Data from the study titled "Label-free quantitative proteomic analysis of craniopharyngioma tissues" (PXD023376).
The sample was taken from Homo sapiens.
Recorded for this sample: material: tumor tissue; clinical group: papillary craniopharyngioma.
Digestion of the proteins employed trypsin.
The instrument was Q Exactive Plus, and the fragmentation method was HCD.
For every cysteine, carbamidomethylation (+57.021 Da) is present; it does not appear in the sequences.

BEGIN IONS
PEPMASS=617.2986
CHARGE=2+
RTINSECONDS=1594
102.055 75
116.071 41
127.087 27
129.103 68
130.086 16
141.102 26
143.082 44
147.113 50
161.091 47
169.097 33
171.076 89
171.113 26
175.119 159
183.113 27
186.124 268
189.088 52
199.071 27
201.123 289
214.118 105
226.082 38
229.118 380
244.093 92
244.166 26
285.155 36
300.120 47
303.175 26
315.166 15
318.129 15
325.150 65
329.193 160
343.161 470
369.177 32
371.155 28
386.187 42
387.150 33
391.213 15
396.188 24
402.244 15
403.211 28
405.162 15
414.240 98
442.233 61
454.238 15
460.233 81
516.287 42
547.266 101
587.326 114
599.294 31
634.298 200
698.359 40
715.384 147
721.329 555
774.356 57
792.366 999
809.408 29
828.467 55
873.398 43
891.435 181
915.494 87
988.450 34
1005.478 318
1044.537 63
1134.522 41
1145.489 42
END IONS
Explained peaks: Imm-E 102.055, internal-VA 171.113, y1 175.119, internal-NV-CO 186.124, a2 201.123, internal-NV 214.118, internal-EN-H2O 226.082, b2 229.118, internal-EN 244.093, internal-NVA 285.155, a3 315.166, b3-H2O 325.150, b3 343.161, y3-NH3 386.187, y3 403.211, b4 442.233, y4 460.233, y5 547.266, y6 634.298, y7 721.329, b8 774.356, y8 792.366, y9 891.435, y10-NH3 988.450, y10 1005.478, y11 1134.522
Candidate: VENVASSSGPMR
Confidence in the match: near certain
Modifications: none
Explained intensity: 73%
Cleavages seen: 10 of 11
Protein match: Laminin subunit beta-3 (LAMB3, Q13751)
Species: Homo sapiens
Observed mass: 1232.583 Da